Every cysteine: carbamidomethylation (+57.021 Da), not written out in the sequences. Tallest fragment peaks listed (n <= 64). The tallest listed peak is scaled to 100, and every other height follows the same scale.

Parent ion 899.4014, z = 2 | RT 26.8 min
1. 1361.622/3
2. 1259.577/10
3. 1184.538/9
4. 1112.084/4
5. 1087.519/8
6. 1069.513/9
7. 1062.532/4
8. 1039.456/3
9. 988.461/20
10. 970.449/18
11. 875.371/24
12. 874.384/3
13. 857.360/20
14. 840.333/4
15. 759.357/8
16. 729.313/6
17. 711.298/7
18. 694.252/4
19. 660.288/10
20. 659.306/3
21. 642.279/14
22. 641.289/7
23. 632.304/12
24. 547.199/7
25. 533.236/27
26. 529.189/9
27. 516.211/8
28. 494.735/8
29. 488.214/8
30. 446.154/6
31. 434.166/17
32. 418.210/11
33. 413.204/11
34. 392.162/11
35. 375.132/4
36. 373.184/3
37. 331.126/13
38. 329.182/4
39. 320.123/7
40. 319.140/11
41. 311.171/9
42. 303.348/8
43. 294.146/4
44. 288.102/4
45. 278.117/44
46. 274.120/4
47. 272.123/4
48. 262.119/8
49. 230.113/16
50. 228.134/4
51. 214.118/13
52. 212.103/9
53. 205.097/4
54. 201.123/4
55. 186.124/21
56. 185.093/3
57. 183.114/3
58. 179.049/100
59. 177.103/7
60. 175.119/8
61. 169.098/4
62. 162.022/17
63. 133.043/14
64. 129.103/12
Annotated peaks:
133.04: immonium C(cam)
177.10: int GF-CO
179.05: y1
183.11: int TV-H2O
186.12: int NV-CO
201.12: int TV
205.10: int GF
212.10: b2-H2O
214.12: int NV
230.11: b2
262.12: int FN
272.12: int VDG
278.12: y2
311.17: b3-H2O
319.14: int GFN
320.12: int DGF
329.18: b3
331.13: int TGGD
375.13: y3-NH3
392.16: y3
413.20: b4-NH3
418.21: int GFNV
434.17: int DGFN
641.29: b7-H2O
642.28: b7-NH3
659.31: b7
694.25: y6-NH3
729.31: b8-NH3
857.36: b9-H2O
875.37: b9
970.45: b10-H2O
988.46: b10
1069.51: b11-H2O
1087.52: b11
1184.54: b12-H2O
1259.58: b13
First choice: QTVTGGDSEIVDGFNVC
Estimated probability: 0.99
Elemental formula: C74H116N20O30S | Monoisotopic mass: 1796.7887 Da | Error: -0.2 ppm | Explained intensity: 71% | Backbone bonds with an ion: 10 of 16 | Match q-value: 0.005 | Protein's organism: Homo sapiens | Cleavage: one end was not made by the enzyme

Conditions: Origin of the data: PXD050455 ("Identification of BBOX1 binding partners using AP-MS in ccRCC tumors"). The biological material was derived from Homo sapiens. Sample details: material: cell-derived xenograft tumor; extract: HA-agarose immunoprecipitate, tryptic digest. The protease used was trypsin. Mass spectrometer: Q Exactive HF. Fragmentation method: HCD.